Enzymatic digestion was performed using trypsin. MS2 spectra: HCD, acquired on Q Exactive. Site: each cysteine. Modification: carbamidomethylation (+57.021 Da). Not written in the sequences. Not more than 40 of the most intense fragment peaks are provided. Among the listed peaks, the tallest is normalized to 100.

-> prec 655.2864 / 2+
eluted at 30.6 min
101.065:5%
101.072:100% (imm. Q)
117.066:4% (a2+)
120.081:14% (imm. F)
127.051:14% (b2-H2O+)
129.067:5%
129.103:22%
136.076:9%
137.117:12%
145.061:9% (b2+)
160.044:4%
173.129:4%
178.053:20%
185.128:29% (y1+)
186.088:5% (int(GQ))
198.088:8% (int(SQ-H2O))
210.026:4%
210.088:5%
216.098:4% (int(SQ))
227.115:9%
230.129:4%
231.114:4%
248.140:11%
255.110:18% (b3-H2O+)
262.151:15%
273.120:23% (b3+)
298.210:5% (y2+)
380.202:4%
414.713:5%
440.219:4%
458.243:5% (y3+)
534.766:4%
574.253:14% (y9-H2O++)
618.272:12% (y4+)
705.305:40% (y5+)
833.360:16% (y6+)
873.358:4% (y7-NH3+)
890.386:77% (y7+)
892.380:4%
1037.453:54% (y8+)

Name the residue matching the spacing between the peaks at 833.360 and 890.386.
The peaks are 57.026 apart, matching glycine (G) with residue mass 57.021.

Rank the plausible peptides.
GSQFGQSCCLR(+10)
Estimated confidence: 0.99